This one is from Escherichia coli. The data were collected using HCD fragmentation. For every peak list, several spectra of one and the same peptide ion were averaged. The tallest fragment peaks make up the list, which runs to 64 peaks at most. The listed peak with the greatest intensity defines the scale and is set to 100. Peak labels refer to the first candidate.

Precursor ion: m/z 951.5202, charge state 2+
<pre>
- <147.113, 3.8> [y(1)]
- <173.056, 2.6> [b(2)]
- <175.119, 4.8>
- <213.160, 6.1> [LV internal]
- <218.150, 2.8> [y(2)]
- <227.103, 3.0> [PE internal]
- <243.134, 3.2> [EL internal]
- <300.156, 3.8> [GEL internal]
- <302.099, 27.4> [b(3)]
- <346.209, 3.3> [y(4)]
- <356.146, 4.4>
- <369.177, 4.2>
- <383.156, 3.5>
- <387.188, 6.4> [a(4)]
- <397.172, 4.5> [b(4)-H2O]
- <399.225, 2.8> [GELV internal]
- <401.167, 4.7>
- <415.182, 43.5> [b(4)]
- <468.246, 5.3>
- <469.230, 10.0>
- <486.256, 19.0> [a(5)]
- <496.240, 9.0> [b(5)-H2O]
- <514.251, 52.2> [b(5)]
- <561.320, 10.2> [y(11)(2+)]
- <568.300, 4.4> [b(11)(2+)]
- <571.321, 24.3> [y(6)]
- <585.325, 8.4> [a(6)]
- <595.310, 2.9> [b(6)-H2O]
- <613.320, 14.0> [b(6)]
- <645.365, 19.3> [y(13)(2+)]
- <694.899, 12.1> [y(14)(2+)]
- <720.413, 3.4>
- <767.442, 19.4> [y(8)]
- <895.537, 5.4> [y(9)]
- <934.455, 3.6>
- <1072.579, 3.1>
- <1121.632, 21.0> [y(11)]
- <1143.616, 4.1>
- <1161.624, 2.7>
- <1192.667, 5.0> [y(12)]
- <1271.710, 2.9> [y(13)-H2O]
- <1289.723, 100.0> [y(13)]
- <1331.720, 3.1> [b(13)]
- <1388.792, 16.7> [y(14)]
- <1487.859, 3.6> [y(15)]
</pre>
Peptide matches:
1) N(deam)GELVVPAPEKPVPQGAAK - 99%
PTMs: deamidation on N1 | Intensity explained: 90% | Bonds covered: 13 of 18 | From protein: Quinoprotein glucose dehydrogenase (gcd, P15877) | Position in protein: 504-522 | Stretches of unproven order: N1-G2, P9-E10, P12-V13, P14-Q15, G16-A17